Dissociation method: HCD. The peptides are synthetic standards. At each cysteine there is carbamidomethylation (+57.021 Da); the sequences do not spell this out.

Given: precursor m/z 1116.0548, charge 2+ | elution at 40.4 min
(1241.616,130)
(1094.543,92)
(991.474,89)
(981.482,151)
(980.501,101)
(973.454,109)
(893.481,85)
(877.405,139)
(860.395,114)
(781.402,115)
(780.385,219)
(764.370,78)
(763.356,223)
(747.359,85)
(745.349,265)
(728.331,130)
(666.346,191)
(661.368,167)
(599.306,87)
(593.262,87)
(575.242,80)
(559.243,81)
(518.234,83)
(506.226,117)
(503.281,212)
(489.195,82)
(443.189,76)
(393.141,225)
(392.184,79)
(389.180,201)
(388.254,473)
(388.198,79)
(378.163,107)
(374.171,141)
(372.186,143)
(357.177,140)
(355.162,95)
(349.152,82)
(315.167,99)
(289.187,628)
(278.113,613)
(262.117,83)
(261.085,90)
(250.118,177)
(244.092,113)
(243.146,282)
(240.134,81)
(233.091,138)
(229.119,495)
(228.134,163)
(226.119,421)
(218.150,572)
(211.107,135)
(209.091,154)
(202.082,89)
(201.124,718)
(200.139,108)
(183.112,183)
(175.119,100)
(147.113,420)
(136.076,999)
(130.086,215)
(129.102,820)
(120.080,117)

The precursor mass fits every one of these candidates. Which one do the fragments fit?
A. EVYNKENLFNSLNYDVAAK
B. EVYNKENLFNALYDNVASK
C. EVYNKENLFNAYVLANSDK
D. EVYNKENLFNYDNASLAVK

A - EVYNKENLFNSLNYDVAAK.

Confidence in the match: 99%
Interpreted peaks: 136.076 is imm Y, 129.102 is y1-H2O, 201.124 is a2, 289.187 is y3, 278.113 is int(YN), 218.150 is y2, 229.119 is b2, 388.254 is y4, 147.113 is y1, 243.146 is int(NK), 745.349 is b6-H2O, 393.141 is int(NYD), 763.356 is b6, 780.385 is y7, 130.086 is y1-NH3, 503.281 is y5, 666.346 is y6, 250.118 is int(YN-CO), 228.134 is int(NL), 372.186 is int(NKE), 374.171 is b3-H2O, 357.177 is int(ENL), 877.405 is b7, 211.107 is b2-H2O, 1241.616 is y11, 120.080 is imm F, 506.226 is b4, 244.092 is int(EN), 973.454 is b8-NH3, 200.139 is y2-H2O, 378.163 is int(YDV), 980.501 is y9, 315.167 is int(NSL), 1094.543 is y10, 202.082 is int(NS), 893.481 is y8, 262.117 is int(FN), 349.152 is int(FNS), 489.195 is b4-NH3, 392.184 is b3